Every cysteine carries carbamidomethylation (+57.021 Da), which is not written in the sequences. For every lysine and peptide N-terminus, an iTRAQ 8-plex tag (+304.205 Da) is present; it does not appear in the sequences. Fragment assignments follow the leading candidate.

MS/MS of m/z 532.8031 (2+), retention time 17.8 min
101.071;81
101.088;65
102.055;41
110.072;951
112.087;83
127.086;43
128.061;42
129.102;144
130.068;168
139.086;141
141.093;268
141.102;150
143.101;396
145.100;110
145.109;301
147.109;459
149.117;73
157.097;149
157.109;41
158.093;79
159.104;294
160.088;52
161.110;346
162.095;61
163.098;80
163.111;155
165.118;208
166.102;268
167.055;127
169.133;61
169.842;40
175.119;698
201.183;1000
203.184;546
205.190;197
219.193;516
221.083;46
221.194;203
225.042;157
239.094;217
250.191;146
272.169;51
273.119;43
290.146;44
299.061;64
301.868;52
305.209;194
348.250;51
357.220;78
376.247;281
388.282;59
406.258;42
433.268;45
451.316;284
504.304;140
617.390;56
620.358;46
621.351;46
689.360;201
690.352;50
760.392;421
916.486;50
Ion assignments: y1 +R = 175.119; y2 +D = 290.146; y7 = 689.360; b1 +A = 376.247; b2 +G = 433.268; b3 +A = 504.304; b4 +L = 617.390; y1-H2O = 157.109; y1-NH3 = 158.093; y2-NH3 = 273.119; a1 = 348.250; imm. R-NH3 = 112.087
Interpretation: AGALTGDR
Confidence: highly likely, 90%
Modifications: only the fixed ones; Calculated monoisotopic mass: 1063.5929 Da; Error: -1.2 ppm; Precursor neutral mass: 1063.592 Da

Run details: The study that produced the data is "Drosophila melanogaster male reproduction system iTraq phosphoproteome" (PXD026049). The sample derives from Drosophila melanogaster. The study asks how Wolbachia (wMel) infection changes the phosphoproteome of the male reproductive system of Drosophila melanogaster, in relation to spermatogenesis. Male reproductive systems from Wolbachia-infected flies and uninfected (Wolbachia-free) flies were compared in three biological replicates each using iTRAQ labelling and phosphopeptide enrichment. The sample: material: male reproductive system (testis, accessory gland, ejaculatory duct, ejaculatory bulb); extract: TiO2 phosphopeptide enrichment; mixed conditions: Wolbachia wMel-infected and uninfected males, 3 replicates each. The proteins were cleaved with trypsin. Spectra from Q Exactive HF, fragmentation method HCD.